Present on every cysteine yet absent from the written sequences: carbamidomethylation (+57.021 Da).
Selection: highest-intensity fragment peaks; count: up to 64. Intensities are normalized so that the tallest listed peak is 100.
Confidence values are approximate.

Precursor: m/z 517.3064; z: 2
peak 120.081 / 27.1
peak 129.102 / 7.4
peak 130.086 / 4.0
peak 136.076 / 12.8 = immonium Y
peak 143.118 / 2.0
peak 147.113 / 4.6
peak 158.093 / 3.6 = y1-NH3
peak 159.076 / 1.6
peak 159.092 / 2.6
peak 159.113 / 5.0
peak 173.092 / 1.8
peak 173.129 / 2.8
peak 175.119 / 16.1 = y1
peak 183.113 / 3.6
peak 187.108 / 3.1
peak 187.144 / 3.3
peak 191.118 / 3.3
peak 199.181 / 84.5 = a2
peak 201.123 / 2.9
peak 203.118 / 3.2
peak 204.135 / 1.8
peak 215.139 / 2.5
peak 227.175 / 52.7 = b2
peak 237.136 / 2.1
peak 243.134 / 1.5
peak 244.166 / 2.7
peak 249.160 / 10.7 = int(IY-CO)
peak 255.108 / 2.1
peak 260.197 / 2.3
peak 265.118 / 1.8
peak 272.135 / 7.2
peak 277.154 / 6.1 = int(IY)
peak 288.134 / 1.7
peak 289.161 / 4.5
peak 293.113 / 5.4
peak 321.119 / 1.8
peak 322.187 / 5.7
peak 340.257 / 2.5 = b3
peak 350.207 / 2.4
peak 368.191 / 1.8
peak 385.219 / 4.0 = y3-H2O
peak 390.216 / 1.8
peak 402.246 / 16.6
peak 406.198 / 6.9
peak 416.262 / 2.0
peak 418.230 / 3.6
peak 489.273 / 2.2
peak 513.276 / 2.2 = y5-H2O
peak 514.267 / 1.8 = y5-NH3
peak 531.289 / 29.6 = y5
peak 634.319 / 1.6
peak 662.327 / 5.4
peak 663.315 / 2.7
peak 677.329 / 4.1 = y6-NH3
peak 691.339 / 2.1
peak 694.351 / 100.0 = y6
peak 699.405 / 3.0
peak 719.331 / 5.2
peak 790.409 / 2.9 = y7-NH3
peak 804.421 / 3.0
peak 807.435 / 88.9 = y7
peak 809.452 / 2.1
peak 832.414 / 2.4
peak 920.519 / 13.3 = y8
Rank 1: LLIYGAS(+27.99)IR
Estimated confidence: 85%
Also possible: n/a
Modifications: formylation on S7
Molecular formula: C48H80N12O13
Share of listed intensity explained: 70%
Bond coverage: 5 of 8
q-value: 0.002
Protein match: Immunoglobulin kappa variable 3D-15 (IGKV3D-15, A0A087WSY6)
Precursor neutral mass: 1032.598 Da

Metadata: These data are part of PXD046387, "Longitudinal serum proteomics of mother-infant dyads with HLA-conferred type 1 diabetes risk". Organism of origin: Homo sapiens. Sample details: material: cord blood serum; clinical group: HLA-conferred type 1 diabetes risk; time: birth. Digestion protease: trypsin. Acquisition details: instrument Q Exactive HF, fragmentation HCD.